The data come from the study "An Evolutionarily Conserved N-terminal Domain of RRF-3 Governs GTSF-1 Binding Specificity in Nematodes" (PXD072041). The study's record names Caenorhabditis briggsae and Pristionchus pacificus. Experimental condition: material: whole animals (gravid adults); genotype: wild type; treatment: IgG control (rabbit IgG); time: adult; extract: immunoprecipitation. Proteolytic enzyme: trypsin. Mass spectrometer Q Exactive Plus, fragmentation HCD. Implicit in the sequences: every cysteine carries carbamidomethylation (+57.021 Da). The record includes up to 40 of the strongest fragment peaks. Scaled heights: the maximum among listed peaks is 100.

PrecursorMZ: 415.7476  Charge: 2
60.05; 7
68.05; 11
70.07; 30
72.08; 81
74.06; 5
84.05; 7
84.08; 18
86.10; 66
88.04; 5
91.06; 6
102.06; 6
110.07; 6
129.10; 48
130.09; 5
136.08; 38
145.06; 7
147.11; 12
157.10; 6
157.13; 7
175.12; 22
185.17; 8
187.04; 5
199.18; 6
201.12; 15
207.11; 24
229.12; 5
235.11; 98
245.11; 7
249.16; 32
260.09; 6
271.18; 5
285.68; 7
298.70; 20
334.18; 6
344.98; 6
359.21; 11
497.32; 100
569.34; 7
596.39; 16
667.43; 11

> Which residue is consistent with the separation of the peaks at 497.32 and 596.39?
The observed gap, 99.07, agrees with the residue mass of valine (V), 99.07.

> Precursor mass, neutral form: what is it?
First m/z − 1.00728, then × 2: 829.481 Da.

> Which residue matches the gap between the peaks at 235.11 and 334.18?
Taking the difference yields 99.07, in agreement with valine (V), residue mass 99.07.

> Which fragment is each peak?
{"y1 +R": 175.12, "y4 +PKP": 497.32, "y4(2+)": 249.16, "y5 +V": 596.39, "y5(2+)": 298.70, "y6 +A": 667.43, "b2 +YA": 235.11, "b3 +V": 334.18, "a2": 207.11, "imm P": 70.07, "imm V": 72.08, "imm K-17": 84.08, "imm Y": 136.08}

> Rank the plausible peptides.
YAVPKPR (confidence 0.90)

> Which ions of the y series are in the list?
y1, y4, y5 and y6.